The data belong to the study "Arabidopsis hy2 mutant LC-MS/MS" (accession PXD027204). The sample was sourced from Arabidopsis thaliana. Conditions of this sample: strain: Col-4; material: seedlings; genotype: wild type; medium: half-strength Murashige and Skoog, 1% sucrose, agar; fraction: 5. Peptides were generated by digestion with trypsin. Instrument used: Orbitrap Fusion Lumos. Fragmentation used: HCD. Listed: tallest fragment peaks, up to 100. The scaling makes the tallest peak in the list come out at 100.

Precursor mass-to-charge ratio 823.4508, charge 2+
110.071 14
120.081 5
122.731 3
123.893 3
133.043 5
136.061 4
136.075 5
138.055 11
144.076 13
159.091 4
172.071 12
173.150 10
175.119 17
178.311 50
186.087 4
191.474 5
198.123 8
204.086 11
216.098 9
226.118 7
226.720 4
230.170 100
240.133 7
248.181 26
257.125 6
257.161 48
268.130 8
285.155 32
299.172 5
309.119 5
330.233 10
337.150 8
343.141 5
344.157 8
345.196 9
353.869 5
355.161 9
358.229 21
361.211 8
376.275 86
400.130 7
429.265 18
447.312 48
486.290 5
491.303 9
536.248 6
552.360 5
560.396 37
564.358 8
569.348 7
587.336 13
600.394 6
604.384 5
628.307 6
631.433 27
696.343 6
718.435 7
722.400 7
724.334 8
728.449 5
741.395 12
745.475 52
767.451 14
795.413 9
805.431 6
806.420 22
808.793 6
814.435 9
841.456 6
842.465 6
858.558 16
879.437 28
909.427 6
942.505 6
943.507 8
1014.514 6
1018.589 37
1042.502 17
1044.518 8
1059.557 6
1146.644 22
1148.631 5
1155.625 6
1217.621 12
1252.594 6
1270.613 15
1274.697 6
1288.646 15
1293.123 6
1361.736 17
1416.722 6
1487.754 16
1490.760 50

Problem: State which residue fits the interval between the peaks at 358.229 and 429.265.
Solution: They sit 71.036 apart, and that matches alanine (A) (residue mass 71.037).

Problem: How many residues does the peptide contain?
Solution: A total of 10 residues.

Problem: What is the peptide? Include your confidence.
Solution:
1) [TMT6plex]-QAGTYEYLDK[TMT6plex]: 0.99

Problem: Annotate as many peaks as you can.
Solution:
imm Y 136.08
intact tag 230.17
a1 330.23
b1 358.23
y1 376.28
b2 429.27
b3 486.29
y2 491.30
b4 587.34
y3 604.38
y4 767.45
p-H2O(2+) 814.44
b6 879.44
a7 1014.51
b7 1042.50
y6 1059.56
y8 1217.62
b9-H2O 1252.59
b9 1270.61
y9 1288.65

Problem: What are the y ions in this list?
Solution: y1, y2, y3, y4, y6, y8 and y9.

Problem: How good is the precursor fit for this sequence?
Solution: Expected m/z 823.4455; deviation +6.4 ppm.